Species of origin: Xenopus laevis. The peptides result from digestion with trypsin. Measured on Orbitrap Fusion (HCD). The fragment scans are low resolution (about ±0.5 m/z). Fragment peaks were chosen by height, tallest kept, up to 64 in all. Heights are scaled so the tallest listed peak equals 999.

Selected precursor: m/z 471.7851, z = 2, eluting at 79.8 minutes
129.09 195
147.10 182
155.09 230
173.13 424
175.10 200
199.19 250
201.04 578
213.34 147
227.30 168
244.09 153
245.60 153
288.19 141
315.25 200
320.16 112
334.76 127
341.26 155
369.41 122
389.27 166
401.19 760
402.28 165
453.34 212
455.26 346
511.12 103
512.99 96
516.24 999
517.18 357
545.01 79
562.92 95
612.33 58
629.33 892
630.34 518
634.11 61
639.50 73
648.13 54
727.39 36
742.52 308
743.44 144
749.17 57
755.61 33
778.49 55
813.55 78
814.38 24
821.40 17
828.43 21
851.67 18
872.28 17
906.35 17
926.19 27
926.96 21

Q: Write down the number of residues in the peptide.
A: The peptide has 8 residues.

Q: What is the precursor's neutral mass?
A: Evaluating 2 × (m/z − 1.00728) gives 941.556 Da.

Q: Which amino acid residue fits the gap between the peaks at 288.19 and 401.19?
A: The spacing of 113.00 matches leucine or isoleucine (L/I), whose residue mass is 113.08.

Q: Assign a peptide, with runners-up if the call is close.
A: EALLDLLR (95%)

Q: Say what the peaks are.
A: {"a2": 173.13, "y1": 175.10, "b2": 201.04, "y2": 288.19, "y5 2+": 315.25, "y3": 401.19, "y3 iso1": 402.28, "y4": 516.24, "y4 iso1": 517.18, "y5-NH3": 612.33, "y5": 629.33, "y6": 742.52, "y6 iso1": 743.44, "y7": 813.55, "y7 iso1": 814.38}

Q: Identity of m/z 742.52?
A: m/z 742.52 is y6: the last 6 residues (LLDLLR), charge 1+.

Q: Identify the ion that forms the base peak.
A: What appears at m/z 516.24 is y4, namely the last 4 residues (DLLR), charge 1+.